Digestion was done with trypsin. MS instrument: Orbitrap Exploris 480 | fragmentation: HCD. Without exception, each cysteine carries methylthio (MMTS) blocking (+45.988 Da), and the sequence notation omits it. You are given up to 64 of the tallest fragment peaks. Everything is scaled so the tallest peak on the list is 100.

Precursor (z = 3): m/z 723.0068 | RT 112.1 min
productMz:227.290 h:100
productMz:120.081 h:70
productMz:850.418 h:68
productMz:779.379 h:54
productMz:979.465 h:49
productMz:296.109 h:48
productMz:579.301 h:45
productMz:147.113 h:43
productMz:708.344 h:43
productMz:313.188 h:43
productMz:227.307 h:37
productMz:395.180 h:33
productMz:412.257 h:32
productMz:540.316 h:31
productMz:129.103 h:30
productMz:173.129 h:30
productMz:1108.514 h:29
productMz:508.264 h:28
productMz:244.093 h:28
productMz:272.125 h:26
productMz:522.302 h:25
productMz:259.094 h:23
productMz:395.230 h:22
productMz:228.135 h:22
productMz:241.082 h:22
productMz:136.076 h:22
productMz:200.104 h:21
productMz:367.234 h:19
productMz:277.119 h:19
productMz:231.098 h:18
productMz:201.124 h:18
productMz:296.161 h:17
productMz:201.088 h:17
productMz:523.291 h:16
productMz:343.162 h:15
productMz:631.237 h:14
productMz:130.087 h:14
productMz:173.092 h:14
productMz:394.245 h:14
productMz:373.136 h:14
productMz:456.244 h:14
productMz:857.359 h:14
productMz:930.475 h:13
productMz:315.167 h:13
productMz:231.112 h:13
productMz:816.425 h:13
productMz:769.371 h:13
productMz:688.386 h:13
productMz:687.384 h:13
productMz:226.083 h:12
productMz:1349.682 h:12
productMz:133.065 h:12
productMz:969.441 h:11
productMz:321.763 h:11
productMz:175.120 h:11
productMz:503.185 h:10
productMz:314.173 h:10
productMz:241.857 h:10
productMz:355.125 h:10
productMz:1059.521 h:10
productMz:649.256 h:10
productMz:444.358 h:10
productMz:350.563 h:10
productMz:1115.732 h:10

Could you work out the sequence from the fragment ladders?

Precursor neutral mass is 2165.999 Da (m/z 723.0068, charge state 3+).

Stepping through the y ions from the C-terminus, beginning from water plus a proton (19.018):
y1 147.113: +128.095 = K
y2 296.109: +148.996 = C(+45.99)
y3 395.180: +99.071 = V
y4 508.264: +113.084 = L/I
y5 579.301: +71.037 = A
y6 708.344: +129.043 = E
y7 779.379: +71.035 = A
y8 850.418: +71.039 = A
y9 979.465: +129.047 = E
y10 1108.514: +129.049 = E
Step from the final y ion to the whole peptide (MH+): 1058.49 = residues not identified by this step

b ladder from the N-terminus, baseline proton = 1.007:
b2 200.104: +199.097 = a gap (could be A + Q, in either order)
b3 313.188: +113.084 = L/I
b4 412.257: +99.069 = V
b5 540.316: +128.059 = Q
b6 687.384: +147.068 = F
b7 816.425: +129.041 = E
b8 930.475: +114.050 = N
b9 1059.521: +129.046 = E

Result: [199.097]LVQFENEEEAAEALVCK, incomplete where a mass is shown. Leu and Ile weigh the same, so both are written L.

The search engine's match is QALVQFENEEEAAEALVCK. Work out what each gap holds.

- QA: calculated 199.096, observed 199.097
Calculated mass 2165.997 Da; observed 2165.999 Da.

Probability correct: 0.99
Peaks accounted for:
120.081 immonium F
129.103 y1-H2O
130.087 y1-NH3
147.113 y1
173.092 int. EA-CO
200.104 b2
201.088 int. EA
226.083 int. EN-H2O
228.135 int. VQ
231.098 int. EE-CO
241.082 int. EE-H2O
244.093 int. EN
259.094 int. EE
272.125 int. EAA
277.119 int. FE
296.109 y2
296.161 b3-NH3
313.188 b3
314.173 int. EAL
343.162 int. AAEA
355.125 int. ENE-H2O
373.136 int. ENE
394.245 b4-H2O
395.180 y3
395.230 b4-NH3
412.257 b4
508.264 y4
522.302 b5-H2O
523.291 b5-NH3
540.316 b5
579.301 y5
687.384 b6
708.344 y6
779.379 y7
816.425 b7
850.418 y8
930.475 b8
979.465 y9
1059.521 b9
1108.514 y10